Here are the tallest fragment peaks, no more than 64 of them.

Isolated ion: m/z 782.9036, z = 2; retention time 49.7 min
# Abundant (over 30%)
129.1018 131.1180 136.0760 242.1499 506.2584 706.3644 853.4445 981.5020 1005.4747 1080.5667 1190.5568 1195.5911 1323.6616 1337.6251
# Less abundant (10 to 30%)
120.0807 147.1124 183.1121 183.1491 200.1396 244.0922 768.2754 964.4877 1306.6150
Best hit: LQQDVQFTVGQSSK, 0.99
Chemical formula: C67H109N19O24
Calculated mass: 1563.7893 Da
Error: +2.1 ppm
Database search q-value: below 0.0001
Measured neutral mass: 1563.793 Da
Stretches of unproven order: L1-Q2, T8-V9, G10-S13
Matched peaks: b(2) = 242.15; y(8) = 853.44; y(5) = 506.26; y(12) = 1323.66; y(7) = 706.36; y(9) = 981.50; y(11) = 1195.59; y(1)-H2O = 129.10; y(10) = 1080.57; y(9)-NH3 = 964.49; immonium F = 120.08; y(12)-NH3 = 1306.62; internal QD = 244.09; y(1) = 147.11

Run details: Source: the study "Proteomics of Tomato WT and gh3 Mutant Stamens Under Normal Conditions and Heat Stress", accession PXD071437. The sample was prepared from Solanum lycopersicum. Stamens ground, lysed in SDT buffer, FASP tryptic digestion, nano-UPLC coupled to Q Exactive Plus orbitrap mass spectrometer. Conditions of this sample: strain: Micro-Tom; material: stamens from 10 mm floral buds. Protein digestion was performed with trypsin.